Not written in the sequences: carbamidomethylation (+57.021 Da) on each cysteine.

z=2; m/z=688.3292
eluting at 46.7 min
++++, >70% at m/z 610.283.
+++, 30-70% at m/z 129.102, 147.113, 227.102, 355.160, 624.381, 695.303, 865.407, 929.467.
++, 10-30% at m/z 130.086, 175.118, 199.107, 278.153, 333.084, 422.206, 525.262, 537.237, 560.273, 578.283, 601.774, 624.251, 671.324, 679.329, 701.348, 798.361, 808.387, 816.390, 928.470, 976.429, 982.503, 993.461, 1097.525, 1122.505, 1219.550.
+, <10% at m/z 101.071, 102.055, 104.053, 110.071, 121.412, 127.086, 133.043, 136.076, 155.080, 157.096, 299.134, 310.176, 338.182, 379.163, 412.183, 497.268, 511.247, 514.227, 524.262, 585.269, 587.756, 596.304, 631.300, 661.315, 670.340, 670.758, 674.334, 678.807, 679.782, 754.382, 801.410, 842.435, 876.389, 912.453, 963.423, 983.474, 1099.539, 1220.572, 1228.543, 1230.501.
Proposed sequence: GVPEQGLASDQM(ox)K, very strong
Modified residues: oxidation on M12
Mass error: -0.8 ppm
Share of listed intensity explained: 53%
Bond coverage: 9 of 12
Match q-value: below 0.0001
Fragment annotation:
101.07	immonium Q
102.06	immonium E
104.05	immonium M
129.10	a2
130.09	y1-NH3
147.11	y1
157.10	b2
355.16	int. PEQ
412.18	int. PEQG
422.21	y3
511.25	b5
525.26	int. PEQGL
537.24	y4
578.28	y11-CH4SO²⁺
596.30	int. PEQGLA
601.77	y11-NH3²⁺
610.28	y11²⁺
631.30	y6-CH4SO
679.33	precursor-H2O²⁺
695.30	y6
801.41	y8-CH4SO
808.39	y7
865.41	y8
929.47	y9-CH4SO
976.43	y9-NH3
993.46	y9
1122.51	y10
1219.55	y11

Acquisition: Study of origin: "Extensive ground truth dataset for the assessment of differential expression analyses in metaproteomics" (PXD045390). Peptides were produced with trypsin as the protease. The fragmentation method was HCD, and the measurements were made on Orbitrap Exploris 480.